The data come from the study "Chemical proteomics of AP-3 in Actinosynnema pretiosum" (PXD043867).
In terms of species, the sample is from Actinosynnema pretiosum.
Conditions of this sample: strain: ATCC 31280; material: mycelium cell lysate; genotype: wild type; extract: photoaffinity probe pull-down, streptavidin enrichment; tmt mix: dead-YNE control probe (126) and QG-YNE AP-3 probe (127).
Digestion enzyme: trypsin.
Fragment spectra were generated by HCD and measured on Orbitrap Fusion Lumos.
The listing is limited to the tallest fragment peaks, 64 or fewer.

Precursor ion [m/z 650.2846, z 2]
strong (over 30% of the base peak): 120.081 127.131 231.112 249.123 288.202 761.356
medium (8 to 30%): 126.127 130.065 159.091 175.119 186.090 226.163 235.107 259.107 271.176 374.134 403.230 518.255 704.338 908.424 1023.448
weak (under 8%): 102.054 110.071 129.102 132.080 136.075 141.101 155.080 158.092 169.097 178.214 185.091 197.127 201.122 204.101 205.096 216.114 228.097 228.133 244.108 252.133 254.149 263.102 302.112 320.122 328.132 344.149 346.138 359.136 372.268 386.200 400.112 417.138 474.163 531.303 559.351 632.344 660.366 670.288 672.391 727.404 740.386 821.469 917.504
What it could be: {"EFDFGWDDLR": "99%"}
Mods: none; Chemical formula: C60H78N14O19; Intensity explained: 68%; Cleavages seen: 8 of 9; From protein: Adenosine deaminase (add, A0AA45L3A2); Protein positions: 310-319; Organism: Actinosynnema pretiosum; Neutral mass: 1298.555 Da; Residues the ladder does not order: E1-F2
Matched peaks: 102.054 is a1, 120.081 is imm F, 158.092 is y1-NH3, 159.091 is imm W, 175.119 is y1, 205.096 is int FG, 216.114 is int GW-CO, 235.107 is int FD-CO, 244.108 is int GW, 249.123 is a2, 259.107 is b2-H2O, 263.102 is int FD, 271.176 is y2-NH3, 288.202 is y2, 302.112 is int WD, 320.122 is int DFG, 359.136 is int GWD, 374.134 is b3-H2O, 386.200 is y3-NH3, 403.230 is y3, 417.138 is int WDD, 474.163 is int GWDD, 518.255 is y4, 704.338 is y5, 761.356 is y6, 908.424 is y7, 1023.448 is y8